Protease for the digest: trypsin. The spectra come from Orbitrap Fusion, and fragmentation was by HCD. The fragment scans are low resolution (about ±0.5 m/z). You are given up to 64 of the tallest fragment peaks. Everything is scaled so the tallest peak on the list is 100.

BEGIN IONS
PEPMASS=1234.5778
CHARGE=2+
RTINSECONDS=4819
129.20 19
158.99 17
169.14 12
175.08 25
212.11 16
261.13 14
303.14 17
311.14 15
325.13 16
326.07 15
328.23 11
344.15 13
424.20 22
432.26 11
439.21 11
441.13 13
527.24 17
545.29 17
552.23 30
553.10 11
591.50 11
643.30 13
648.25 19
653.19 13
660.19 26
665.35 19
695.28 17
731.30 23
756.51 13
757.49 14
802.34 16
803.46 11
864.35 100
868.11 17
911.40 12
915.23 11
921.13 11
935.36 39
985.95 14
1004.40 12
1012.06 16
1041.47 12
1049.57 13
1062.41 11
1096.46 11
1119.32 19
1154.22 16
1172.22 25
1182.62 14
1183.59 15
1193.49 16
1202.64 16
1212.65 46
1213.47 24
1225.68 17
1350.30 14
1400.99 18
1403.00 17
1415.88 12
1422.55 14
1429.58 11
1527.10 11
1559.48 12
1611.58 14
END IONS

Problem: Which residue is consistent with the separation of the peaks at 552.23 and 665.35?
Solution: Peak-to-peak difference 113.12; matches leucine or isoleucine (L/I), residue mass 113.08.

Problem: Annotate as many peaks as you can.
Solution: 552.23 = b5, 175.08 = y1, 424.20 = b4, 665.35 = b6, 648.25 = b6-NH3, 545.29 = y4, 303.14 = y2, 1225.68 = p-H2O++, 802.34 = y6, 1004.40 = y8, 432.26 = y3, 1429.58 = y11, 553.10 = b5 isotope

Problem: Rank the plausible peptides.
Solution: (-17.03)-QLAQQLNMEFYDSDQEIEKR [almost certain, 99%]

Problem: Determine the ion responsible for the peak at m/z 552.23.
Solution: mz=552.23; ion=b5; description=the first 5 residues (QLAQQ), charge 1+

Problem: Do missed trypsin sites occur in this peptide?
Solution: 1 missed: after K19.

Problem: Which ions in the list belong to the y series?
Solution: y1, y2, y3, y4, y6, y8 and y11.